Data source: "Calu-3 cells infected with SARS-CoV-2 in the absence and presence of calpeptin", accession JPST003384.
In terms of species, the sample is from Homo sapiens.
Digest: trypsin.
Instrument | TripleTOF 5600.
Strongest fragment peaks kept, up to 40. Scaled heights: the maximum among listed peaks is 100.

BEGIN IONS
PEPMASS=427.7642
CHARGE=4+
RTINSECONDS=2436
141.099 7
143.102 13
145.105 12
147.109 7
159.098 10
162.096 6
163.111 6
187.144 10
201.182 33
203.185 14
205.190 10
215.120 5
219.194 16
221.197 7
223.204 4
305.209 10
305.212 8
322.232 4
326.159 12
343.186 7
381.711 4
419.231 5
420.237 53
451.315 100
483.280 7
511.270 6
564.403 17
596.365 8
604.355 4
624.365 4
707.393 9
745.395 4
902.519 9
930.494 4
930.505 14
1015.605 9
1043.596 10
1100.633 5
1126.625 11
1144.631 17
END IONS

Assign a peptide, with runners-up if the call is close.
{"(itraq8)-DWRPAITIK(itraq8)": "99%"}

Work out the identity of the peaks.
451.315 y1+, 564.403 y2+, 420.237 b1+, 381.711 b3++, 930.505 b5+, 1043.596 b6+, 1144.631 b7+, 745.395 b3-NH3+, 1126.625 b7-H2O+, 343.186 int(WR), 305.209 intact tag

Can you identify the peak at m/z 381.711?
Peak m/z 381.711 -> b3++: the first 3 residues (DWR), charge 2+.

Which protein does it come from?
SUMO-conjugating enzyme UBC9 (UBE2I, P63279), residues 102 to 110.

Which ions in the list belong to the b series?
b1, b3, b5, b6 and b7.

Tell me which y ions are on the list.
y1 and y2.